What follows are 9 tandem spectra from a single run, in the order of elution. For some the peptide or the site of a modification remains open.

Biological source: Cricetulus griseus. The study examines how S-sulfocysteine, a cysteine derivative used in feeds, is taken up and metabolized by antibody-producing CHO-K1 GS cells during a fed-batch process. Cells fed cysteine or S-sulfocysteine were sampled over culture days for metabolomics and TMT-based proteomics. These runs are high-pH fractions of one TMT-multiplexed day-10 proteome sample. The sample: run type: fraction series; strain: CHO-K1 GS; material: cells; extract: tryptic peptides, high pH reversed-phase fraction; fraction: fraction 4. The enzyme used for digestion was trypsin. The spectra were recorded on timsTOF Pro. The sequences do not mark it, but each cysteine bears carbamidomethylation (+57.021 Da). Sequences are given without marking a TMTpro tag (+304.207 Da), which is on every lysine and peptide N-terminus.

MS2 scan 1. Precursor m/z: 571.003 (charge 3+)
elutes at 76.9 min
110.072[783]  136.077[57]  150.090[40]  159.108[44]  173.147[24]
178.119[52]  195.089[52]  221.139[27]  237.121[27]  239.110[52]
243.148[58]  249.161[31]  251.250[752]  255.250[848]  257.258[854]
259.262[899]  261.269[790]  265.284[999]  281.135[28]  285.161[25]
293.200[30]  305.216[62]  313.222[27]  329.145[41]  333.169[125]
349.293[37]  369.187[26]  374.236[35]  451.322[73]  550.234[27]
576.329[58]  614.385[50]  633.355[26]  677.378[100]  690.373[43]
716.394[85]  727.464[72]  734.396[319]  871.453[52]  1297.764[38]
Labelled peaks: 110.072 -> imm H, 136.077 -> imm Y, 305.216 -> cleaved tag, 374.236 -> b1, 451.322 -> y1, 576.329 -> b3, 614.385 -> y2, 677.378 -> b4, 716.394 -> b5-H2O, 727.464 -> y3, 734.396 -> b5, 871.453 -> b6
Sequence: S(-h2o)TTTGHLIYK
Posterior probability: 0.35
Other possibilities: ST(-h2o)TTGHLIYK [0.15]; STTT(-h2o)GHLIYK [0.15]; STT(-h2o)TGHLIYK [0.15]; another sequence or form [0.20]
Neutral mass: 1709.987 Da

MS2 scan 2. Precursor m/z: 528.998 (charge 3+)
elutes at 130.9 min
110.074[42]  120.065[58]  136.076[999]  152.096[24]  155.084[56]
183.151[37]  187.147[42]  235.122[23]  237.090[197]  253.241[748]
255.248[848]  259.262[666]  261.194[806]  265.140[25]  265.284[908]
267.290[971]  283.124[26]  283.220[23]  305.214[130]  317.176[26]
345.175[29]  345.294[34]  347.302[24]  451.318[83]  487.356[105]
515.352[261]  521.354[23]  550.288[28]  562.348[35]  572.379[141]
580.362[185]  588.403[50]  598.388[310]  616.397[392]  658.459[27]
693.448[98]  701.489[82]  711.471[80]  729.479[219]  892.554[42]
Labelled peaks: 136.076 -> imm Y, 305.214 -> cleaved tag, 451.318 -> y1, 487.356 -> a2, 515.352 -> b2, 562.348 -> y2-H2O, 580.362 -> y2, 588.403 -> a3, 598.388 -> b3-H2O, 616.397 -> b3, 693.448 -> y3, 701.489 -> a4, 711.471 -> b4-H2O, 729.479 -> b4, 892.554 -> b5
Sequence: PITLYLEK
Posterior probability: 0.99
Modifications: only the fixed ones
Intensity explained: 34%
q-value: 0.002
From protein: Heat shock protein 90 alpha (cytosolic), class B member 1 (LOC100754792, A0A8C2MUK8)
Position in protein: 212-219
Neutral mass: 1583.972 Da

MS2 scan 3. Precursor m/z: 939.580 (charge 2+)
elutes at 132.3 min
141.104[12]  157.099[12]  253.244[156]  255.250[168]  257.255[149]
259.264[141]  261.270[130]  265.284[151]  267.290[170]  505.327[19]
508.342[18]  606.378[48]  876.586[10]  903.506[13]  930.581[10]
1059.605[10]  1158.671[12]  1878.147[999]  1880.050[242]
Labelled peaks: 505.327 -> b2, 508.342 -> y2, 606.378 -> b3, 876.586 -> y6, 903.506 -> b6, 930.581 -> parent-H2O(2+), 1059.605 -> b8, 1158.671 -> b9, 1878.147 -> parent
Sequence: SITPAEVGVLVGK
Posterior probability: 0.90
Modifications: only the fixed ones
Intensity explained: 46%
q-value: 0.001
From protein: Profilin (Pfn1, A0A3L7GNI5)
Position in protein: 42-54
Neutral mass: 1877.145 Da

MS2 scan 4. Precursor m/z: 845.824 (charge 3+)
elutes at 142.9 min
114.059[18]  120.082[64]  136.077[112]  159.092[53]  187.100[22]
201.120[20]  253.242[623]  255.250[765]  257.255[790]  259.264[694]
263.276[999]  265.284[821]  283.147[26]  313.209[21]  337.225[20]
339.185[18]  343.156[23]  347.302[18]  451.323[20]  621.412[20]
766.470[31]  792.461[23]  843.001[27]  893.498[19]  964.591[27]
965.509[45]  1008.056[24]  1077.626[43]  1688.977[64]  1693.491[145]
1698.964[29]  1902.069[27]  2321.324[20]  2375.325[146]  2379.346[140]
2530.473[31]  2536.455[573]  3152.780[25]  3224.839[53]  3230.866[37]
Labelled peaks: 136.077 -> imm Y, 159.092 -> imm W, 451.323 -> y1, 792.461 -> b9(2+), 893.498 -> b11(2+), 1698.964 -> b10
Sequence: VGVYEALKDDSWLK
Posterior probability: 0.45
Other possibilities: IRCILLSNLSTSSHTPK [0.10]; another sequence or form [0.45]
Neutral mass: 2534.450 Da

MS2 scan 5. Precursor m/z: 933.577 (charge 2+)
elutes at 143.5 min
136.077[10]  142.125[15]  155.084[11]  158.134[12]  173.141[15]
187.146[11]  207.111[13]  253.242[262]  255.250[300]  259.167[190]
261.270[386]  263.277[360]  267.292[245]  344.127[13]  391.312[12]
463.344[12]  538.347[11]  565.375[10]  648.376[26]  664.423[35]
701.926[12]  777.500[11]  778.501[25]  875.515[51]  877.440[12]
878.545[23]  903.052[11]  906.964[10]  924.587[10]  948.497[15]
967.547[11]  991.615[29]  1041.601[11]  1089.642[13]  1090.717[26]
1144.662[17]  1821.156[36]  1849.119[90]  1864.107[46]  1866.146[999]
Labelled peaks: 648.376 -> b3, 664.423 -> y3, 777.500 -> y4, 875.515 -> b5, 878.545 -> y5, 924.587 -> parent-H2O(2+), 1089.642 -> b7, 1090.717 -> y7, 1866.146 -> parent
Sequence: ITEQVLTLVNK
Posterior probability: 0.65
Other possibilities: another sequence or form [0.35]
Neutral mass: 1865.139 Da

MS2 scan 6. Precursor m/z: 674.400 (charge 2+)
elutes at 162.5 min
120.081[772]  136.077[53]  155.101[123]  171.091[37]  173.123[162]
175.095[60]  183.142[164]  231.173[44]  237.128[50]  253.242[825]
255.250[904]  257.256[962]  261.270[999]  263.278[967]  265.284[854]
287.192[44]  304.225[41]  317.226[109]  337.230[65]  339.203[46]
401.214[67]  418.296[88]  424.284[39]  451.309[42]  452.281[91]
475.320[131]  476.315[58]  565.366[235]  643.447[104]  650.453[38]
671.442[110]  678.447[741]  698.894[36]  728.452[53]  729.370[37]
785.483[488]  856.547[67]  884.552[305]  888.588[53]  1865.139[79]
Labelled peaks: 120.081 -> imm F, 418.296 -> b1, 475.320 -> b2, 643.447 -> a4, 671.442 -> b4, 785.483 -> b6, 884.552 -> b7
Sequence: LGPVGGVFNLA
Posterior probability: 0.85
Other possibilities: another sequence or form [0.15]
Modifications: only the fixed ones
Intensity explained: 20%
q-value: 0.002
Neutral mass: 1346.785 Da

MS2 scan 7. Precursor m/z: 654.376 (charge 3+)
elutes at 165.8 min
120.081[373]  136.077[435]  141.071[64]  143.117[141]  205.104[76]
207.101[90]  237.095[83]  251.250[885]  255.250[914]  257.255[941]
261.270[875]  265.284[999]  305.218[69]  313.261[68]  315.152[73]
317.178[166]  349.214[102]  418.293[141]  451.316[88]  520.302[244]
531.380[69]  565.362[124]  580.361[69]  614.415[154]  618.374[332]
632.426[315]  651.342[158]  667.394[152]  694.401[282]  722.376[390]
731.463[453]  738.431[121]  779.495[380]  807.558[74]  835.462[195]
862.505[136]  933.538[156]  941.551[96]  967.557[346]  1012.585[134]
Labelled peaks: 520.302 -> b2, 651.342 -> b3, 722.376 -> b4, 835.462 -> b5, 941.551 -> y9, 1012.585 -> y10
Sequence: NTMALLAANNLLAGLR selected as M+1
Posterior probability: 0.60
Other possibilities: another sequence or form [0.40]
Neutral mass: 1960.106 Da (M+1 peak)

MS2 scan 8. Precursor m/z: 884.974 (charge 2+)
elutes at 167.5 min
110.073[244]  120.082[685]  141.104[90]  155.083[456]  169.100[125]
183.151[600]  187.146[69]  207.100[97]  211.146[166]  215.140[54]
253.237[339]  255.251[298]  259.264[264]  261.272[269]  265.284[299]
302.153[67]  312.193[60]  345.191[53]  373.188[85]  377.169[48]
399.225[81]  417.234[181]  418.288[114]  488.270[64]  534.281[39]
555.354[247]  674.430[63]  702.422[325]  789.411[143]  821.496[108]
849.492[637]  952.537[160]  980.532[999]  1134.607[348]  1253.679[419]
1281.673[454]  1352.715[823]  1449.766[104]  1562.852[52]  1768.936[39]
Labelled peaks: 110.073 -> imm H, 120.082 -> imm F, 155.083 -> int. PG, 207.100 -> y2, 215.140 -> int. LT, 312.193 -> int. PLT, 373.188 -> int. PGFA, 399.225 -> y4-H2O, 417.234 -> y4, 488.270 -> y5, 555.354 -> b2, 674.430 -> a3, 702.422 -> b3, 789.411 -> y8, 821.496 -> a4, 849.492 -> b4, 952.537 -> a5, 980.532 -> b5, 1134.607 -> b7, 1253.679 -> a8, 1281.673 -> b8, 1352.715 -> b9, 1449.766 -> b10, 1562.852 -> b11, 1768.936 -> parent
Sequence: LHFFMPGFAPLTS
Posterior probability: 0.99
Modifications: only the fixed ones
Intensity explained: 71%
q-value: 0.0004
Neutral mass: 1767.933 Da

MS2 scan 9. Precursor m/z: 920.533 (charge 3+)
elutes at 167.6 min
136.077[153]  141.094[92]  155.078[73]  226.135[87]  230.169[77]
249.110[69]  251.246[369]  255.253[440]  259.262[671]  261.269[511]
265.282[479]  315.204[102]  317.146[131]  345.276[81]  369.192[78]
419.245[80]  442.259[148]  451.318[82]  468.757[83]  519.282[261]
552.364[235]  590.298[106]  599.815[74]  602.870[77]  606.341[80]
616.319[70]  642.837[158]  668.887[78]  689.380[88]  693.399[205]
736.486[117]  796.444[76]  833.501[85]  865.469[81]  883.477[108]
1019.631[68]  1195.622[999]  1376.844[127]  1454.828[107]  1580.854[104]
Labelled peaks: 136.077 -> imm Y, 451.318 -> y1, 552.364 -> y2, 602.870 -> y9(2+), 736.486 -> y4, 796.444 -> b5, 833.501 -> y5-NH3, 865.469 -> b6-H2O, 883.477 -> b6, 1195.622 -> b10-H2O, 1376.844 -> y11
Sequence: GTAYVSATTGAVATALGLNALTK
Posterior probability: 0.90
Modifications: only the fixed ones
Intensity explained: 30%
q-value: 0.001
Neutral mass: 2758.577 Da